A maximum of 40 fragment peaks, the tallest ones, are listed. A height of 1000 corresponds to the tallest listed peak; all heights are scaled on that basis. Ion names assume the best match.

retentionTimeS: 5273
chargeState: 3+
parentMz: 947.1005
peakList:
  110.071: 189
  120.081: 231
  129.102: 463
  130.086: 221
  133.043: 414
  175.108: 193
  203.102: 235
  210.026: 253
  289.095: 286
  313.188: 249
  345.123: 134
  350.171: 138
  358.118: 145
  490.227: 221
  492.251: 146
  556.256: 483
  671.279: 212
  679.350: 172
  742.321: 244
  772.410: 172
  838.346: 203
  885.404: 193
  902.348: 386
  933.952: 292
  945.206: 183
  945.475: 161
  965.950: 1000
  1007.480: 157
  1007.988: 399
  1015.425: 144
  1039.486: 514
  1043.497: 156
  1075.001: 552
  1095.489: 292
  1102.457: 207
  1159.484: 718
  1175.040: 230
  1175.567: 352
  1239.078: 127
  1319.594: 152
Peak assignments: 556.256 [y4]; 671.279 [y5 +D]; 742.321 [y6 +A]; 902.348 [y7 +C[+57.0215]]; 1015.425 [y8 +L]; 1102.457 [y9 +S]; 1159.484 [y10 +G]; 965.950 [y18(2+)]; 1039.486 [y19(2+) +F]; 1075.001 [y20(2+) +A]; 1239.078 [y23(2+) +QSI]; 203.102 [b2 +TT]; 838.346 [y7-CH4SO]; 1095.489 [y10-CH4SO]; 933.952 [y18-CH4SO(2+)]; 1007.480 [y19-CH4SO(2+)]; 345.123 [b3-H2O]; 175.108 [a2]; 289.095 [int C[+57.0215]Q]; 313.188 [int PSK]; 120.081 [imm(F)]; 133.043 [imm(C(cam))]
Interpretation: TTC[+57.0215]QSIAFPSKTSASIGSLC[+57.0215]ADARM[+15.9949]Y, probability 0.90
Elemental formula: C118H191N33O42S3
Monoisotopic mass: 2838.2987 Da
Error: -6.7 ppm
Share of listed intensity explained: 65%
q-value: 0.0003
Species: Homo sapiens
Neutral mass: 2838.280 Da

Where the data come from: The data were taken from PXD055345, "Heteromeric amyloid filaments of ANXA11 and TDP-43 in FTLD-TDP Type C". organism=Homo sapiens. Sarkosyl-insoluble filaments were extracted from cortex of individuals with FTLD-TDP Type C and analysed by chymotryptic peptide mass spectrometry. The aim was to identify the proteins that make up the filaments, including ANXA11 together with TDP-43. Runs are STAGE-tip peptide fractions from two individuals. Sample details: material: prefrontal cortex, sarkosyl-insoluble filament extract; clinical group: FTLD-TDP type C; extract: sarkosyl-insoluble, chymotrypsin digest; fraction: 1. Protein cleavage by chymotrypsin. The mass spectrometer used was Q Exactive Plus, with HCD as the fragmentation method.